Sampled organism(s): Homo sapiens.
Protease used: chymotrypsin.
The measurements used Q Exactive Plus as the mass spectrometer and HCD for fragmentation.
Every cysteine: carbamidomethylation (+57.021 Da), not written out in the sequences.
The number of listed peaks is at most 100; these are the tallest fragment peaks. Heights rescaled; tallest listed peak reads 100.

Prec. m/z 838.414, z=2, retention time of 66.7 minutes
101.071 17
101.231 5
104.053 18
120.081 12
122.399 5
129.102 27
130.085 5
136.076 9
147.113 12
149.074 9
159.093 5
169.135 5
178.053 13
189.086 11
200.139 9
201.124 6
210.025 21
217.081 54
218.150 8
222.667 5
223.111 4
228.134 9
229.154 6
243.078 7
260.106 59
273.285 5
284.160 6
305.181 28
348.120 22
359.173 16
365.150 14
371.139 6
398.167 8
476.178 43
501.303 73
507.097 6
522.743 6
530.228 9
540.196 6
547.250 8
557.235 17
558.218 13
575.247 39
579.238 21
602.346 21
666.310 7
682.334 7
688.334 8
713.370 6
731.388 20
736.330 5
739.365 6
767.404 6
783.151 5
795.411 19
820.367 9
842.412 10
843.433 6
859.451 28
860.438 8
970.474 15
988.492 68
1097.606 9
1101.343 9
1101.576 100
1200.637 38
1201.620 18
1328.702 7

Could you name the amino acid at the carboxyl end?
That is lysine (K).

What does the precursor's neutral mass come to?
The value is 1674.813 Da, the product of (m/z − 1.00728) and 2.

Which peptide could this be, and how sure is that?
SEMQVIEQETPVSAK
Confidence: confident, 99%

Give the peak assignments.
1101.576,y10
501.303,y5
988.492,y9
260.106,int(MQ)
217.081,b2
476.178,b4
575.247,b5
1200.637,y11
305.181,y3
859.451,y8
129.102,y1-H2O
348.120,b3
602.346,y6
731.388,y7
104.053,imm(M)
101.071,imm(Q)
557.235,b5-H2O
359.173,int(MQV)
970.474,y9-H2O
558.218,b5-NH3
147.113,y1
189.086,a2
200.139,y2-H2O
228.134,int(QV)
218.150,y2
688.334,b6
547.250,a5
1328.702,y12
201.124,y2-NH3
284.160,int(PVS)
130.085,y1-NH3

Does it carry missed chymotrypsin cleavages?
There are none.

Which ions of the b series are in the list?
b2, b3, b4, b5 and b6.

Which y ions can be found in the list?
y1, y2, y3, y5, y6, y7, y8, y9, y10, y11 and y12.

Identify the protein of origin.
ADP-ribosylation factor GTPase-activating protein 2 (ARFGAP2, Q8N6H7), residues 322 to 336.